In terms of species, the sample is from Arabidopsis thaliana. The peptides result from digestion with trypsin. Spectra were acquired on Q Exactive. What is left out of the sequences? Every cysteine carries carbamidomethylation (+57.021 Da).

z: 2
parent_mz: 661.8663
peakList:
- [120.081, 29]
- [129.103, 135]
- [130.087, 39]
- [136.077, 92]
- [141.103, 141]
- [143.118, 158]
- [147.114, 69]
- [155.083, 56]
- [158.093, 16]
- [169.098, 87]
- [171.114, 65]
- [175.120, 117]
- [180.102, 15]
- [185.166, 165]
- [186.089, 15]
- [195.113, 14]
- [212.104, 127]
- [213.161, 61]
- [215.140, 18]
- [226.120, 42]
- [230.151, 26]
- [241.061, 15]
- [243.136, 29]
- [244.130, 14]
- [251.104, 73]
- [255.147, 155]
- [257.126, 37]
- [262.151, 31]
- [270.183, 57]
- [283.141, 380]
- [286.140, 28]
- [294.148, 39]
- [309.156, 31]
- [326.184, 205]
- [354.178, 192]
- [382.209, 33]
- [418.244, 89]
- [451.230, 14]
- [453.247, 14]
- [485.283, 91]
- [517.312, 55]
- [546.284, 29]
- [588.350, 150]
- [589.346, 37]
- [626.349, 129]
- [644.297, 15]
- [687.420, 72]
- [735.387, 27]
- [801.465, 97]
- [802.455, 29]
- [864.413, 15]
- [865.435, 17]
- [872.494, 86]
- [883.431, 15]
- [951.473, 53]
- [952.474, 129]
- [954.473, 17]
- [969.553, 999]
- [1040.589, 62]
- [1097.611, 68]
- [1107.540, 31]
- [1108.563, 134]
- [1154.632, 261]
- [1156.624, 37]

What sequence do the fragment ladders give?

Converting the precursor at m/z 661.8663 (2+) to neutral mass gives 1321.718 Da.

y series from the C-terminal end, starting value H2O + H+ (19.018):
y1 175.120: +156.102 = R
y2 262.151: +87.031 = S
y 418.244: +156.093 = a gap consistent with R, or G + V
y 517.312: +99.068 = V
y 588.350: +71.038 = A
y 687.420: +99.070 = V
y 801.465: +114.045 = N
y 872.494: +71.029 = A
y 969.553: +97.059 = P
y 1040.589: +71.036 = A
y 1097.611: +57.022 = G
y 1154.632: +57.021 = G
Beyond the last y ion, up to the whole peptide (MH+): 168.09 = a gap consistent with A + P

Take a proton (1.007) as the start and read the b series from the N-terminus:
b2 169.098: +168.091 = a gap consistent with A + P
b3 226.120: +57.022 = G
b4 283.141: +57.021 = G
b5 354.178: +71.037 = A
b6 451.230: +97.052 = P
b 735.387: +284.157 = a gap consistent with Q + R

That gives (168.091 Da)GGAPANVAV(156.093 Da)SR; these steps do not settle the rest.

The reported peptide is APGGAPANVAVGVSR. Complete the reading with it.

168.091 = AP (calculated 168.090)
156.093 = GV (calculated 156.090)
The whole peptide comes to 1321.710 Da, against 1321.718 measured.

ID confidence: 99%
Matched peaks:
175.120,y1
262.151,y2
418.244,y4
517.312,y5
588.350,y6
687.420,y7
801.465,y8
872.494,y9
969.553,y10
485.283,y10²⁺
1040.589,y11
1097.611,y12
1154.632,y13
626.349,y14²⁺
169.098,b2
226.120,b3
283.141,b4
354.178,b5
451.230,b6
735.387,b9
158.093,y1-NH3
141.103,a2
255.147,a4
326.184,a5
143.118,VA-CO internal
155.083,PG internal
171.114,VA internal
186.089,AN internal
212.104,PGG internal
244.130,GVS internal
270.183,VAV internal
382.209,PANV internal
453.247,PANVA internal